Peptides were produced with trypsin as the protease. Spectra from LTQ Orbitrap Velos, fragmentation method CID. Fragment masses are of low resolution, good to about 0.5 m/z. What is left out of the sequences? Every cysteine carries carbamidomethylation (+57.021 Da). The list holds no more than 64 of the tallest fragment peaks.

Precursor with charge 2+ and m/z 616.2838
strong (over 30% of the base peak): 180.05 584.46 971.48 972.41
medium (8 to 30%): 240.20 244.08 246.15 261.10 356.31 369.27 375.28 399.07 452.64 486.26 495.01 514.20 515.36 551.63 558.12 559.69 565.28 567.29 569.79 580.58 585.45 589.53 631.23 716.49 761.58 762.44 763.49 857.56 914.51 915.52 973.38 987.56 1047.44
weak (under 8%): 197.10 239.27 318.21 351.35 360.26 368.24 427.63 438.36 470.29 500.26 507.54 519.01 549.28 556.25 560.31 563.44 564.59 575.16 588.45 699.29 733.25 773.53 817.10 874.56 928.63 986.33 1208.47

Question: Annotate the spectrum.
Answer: 246.15 y2 | 375.28 y3 | 716.49 y6 | 914.51 y8 | 971.48 y9 | 559.69 y10++ | 261.10 b2 | 318.21 b3 | 631.23 b6 | 857.56 b8 | 986.33 b9 | 699.29 y6-NH3 | 486.26 y4-H2O or y9++ | 915.52 y8 M+1 | 972.41 y9 M+1

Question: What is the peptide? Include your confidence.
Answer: LM(+15.99)GPTDPEEAR (prob. 99%)

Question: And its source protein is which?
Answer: Thioredoxin domain-containing protein 3 (A0A4X1URH2), residues 530 to 540 (not unique: other genes encoding it, 4).